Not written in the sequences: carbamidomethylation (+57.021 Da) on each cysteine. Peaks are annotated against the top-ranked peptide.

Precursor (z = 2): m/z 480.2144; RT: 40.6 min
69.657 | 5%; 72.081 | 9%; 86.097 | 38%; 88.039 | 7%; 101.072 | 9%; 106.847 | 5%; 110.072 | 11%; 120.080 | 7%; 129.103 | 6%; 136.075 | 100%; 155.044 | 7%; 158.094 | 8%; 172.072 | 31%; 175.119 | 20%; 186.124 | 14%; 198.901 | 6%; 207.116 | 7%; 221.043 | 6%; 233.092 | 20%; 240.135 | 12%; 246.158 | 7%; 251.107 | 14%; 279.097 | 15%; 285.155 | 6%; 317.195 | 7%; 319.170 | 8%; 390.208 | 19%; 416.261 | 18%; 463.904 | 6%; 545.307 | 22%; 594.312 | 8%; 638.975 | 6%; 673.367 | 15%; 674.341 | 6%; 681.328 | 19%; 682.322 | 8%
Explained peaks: 175.119 = y1, 319.170 = y3, 390.208 = y4, 681.328 = y7, 279.097 = b2, 158.094 = y1-NH3, 88.039 = D immonium, 120.080 = F immonium, 136.075 = Y immonium
Proposed peptide: YDSGFAGSR
Est. probability: 98%
Molecular formula: C41H58N12O15 | Error: -0.2 ppm | Backbone bonds with an ion: 4 of 8 | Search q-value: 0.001 | Observed mass: 958.414 Da | Residues whose order the peaks leave open: Y1-D2, S3-F5, G7-S8

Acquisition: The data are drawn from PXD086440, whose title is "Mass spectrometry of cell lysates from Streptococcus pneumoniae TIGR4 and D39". Species listed for the study: Streptococcus pneumoniae TIGR4 and Streptococcus pneumoniae D39. For digestion, trypsin was used. The instrument was Q Exactive HF.